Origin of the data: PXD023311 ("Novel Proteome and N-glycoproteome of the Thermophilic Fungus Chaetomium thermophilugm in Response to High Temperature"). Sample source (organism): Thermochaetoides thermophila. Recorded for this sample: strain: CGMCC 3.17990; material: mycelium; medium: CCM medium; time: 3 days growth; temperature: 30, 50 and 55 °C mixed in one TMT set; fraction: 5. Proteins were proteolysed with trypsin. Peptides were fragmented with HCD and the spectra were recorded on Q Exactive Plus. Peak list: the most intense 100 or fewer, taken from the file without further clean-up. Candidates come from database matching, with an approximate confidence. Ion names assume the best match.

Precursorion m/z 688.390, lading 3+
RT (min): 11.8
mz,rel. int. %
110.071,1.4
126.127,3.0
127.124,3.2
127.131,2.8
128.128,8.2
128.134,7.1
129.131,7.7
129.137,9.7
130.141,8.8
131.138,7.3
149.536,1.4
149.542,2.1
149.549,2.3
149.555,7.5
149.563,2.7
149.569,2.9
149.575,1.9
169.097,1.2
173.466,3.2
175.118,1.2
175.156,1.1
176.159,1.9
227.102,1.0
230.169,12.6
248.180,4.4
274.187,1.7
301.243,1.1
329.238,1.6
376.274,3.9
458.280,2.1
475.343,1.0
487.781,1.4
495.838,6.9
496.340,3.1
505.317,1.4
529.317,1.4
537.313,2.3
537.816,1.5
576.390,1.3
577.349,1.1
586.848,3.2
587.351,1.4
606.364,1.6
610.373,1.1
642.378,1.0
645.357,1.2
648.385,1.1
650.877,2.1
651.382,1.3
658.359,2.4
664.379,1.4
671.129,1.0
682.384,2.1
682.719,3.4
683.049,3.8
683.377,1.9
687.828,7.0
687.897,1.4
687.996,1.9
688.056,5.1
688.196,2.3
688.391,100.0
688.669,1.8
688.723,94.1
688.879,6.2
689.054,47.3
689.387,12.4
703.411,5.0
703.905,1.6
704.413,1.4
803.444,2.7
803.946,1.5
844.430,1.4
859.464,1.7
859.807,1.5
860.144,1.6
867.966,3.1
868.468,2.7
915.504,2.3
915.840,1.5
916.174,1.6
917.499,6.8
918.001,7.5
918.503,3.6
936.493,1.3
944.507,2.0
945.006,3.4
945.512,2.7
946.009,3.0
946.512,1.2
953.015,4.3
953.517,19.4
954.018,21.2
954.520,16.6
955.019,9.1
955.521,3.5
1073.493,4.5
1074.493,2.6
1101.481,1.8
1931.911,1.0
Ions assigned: reporter = 126.127; reporter = 127.124; reporter = 127.131; reporter = 128.128; reporter = 128.134; reporter = 129.131; reporter = 129.137; reporter = 130.141; reporter = 131.138; cleaved tag = 230.169; a1 = 301.243; b1 = 329.238; y1 = 376.274; b2 = 458.280; y2 = 475.343; b3 = 529.317; y3 = 576.390; y6++ = 610.373; b4 = 658.359; precursor-H2O+++ = 682.384; precursor-NH3+++ = 682.719; precursor-NH3+++ isotope = 683.049; precursor+++ = 688.391; precursor+++ isotope = 688.723; precursor+++ 2nd isotope = 689.054; precursor+++ 3rd isotope = 689.387; y8++ = 703.411; y10++ = 803.444; y10++ isotope = 803.946; b6 = 844.430; y11++ = 867.966; y11++ isotope = 868.468
Putative peptide: (+229.16)-VEAEGEND(+57.02)K(+229.16)TVK(+229.16) (0.60); or anything else (0.40)
Measured neutral mass: 2062.148 Da